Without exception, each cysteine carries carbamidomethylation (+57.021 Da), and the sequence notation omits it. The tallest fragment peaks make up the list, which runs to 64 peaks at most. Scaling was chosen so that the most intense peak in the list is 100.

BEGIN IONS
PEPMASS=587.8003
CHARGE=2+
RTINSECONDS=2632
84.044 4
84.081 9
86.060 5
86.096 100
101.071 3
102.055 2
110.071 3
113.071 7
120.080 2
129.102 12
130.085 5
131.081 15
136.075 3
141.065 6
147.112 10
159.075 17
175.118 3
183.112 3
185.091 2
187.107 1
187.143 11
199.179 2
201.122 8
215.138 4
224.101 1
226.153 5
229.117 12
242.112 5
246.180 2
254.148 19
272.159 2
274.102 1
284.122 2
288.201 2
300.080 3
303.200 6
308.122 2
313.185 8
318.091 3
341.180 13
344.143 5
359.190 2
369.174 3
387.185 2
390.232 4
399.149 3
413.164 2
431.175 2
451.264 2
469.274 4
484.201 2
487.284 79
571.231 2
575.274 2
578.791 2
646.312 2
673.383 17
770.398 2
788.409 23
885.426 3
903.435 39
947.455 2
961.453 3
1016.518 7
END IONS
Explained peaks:
86.10 immonium L/I
487.28 y5+
903.44 y9+
788.41 y8+
254.15 b3-H2O+
673.38 y7+
159.08 b2+
131.08 a2+
341.18 int. VPSG
129.10 y1-H2O+
229.12 int. LD
187.14 int. TL-CO
147.11 y1+
84.08 immonium K-NH3
201.12 int. LD-CO
1016.52 y10+
303.20 y3+
141.07 b2-H2O+
344.14 int. LDD
242.11 int. PSG
130.09 y1-NH3+
215.14 int. TL
390.23 y4+
469.27 y5-H2O+
885.43 y9-H2O+
300.08 int. DDS-H2O
369.17 b4-H2O+
318.09 int. DDS
246.18 y2+
387.19 b4+
578.79 prec-H2O++
185.09 int. PS
484.20 b5-H2O+
359.19 a4+
431.18 int. LDDS
571.23 b6-H2O+
272.16 b3+
770.40 y8-H2O+
187.11 int. SV
224.10 int. PSG-H2O
Putative peptide: GTLDDSVPSGVK 99%
Calculated monoisotopic mass: 1173.5877 Da
Precursor error: -1.4 ppm
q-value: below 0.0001
Protein match: Plakophilin 1 (PKP1, A0A671YI06)
Protein's organism: Sparus aurata
Precursor neutral mass: 1173.586 Da
Order not shown by the fragments: G1-T2, S6-V7

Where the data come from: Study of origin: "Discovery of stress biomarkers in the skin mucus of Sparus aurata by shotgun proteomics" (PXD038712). Sampled organism(s): Sparus aurata. Sample conditions: material: skin mucus; treatment: hypoxia. enzyme=trypsin. Tandem mass spectra were obtained on Q Exactive.